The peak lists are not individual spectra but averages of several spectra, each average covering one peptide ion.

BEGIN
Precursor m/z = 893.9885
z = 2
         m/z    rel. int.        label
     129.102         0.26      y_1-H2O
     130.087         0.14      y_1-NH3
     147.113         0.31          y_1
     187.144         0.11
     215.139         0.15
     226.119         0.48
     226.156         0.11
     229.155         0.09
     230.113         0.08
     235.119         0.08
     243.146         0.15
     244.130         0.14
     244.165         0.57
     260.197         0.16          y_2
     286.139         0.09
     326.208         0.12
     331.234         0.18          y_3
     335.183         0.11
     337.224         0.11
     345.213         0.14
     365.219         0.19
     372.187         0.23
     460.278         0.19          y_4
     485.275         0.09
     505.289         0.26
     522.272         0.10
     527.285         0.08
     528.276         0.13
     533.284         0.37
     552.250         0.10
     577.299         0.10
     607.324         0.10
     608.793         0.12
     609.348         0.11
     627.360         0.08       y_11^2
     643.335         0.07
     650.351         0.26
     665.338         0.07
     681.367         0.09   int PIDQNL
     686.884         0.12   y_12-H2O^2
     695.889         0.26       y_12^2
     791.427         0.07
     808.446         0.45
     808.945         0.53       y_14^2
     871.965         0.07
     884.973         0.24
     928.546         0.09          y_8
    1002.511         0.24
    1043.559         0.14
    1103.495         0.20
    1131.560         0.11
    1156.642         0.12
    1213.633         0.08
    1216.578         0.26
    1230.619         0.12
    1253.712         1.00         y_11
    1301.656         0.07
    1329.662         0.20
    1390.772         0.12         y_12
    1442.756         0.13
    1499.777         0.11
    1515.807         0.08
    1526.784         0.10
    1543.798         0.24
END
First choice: GLPQ[+0.9840]HPIDQNLIEALK (confidence 98%)
Formula: C80H131N21O25 | Calculated mass: 1785.9625 Da | Cleavages seen: 8 of 15 | Species: Escherichia coli | Residues whose order the peaks leave open: G1-L2, P3-Q4, P6-D8, Q9-I12

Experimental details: organism=Escherichia coli. The experiment used HCD for fragmentation.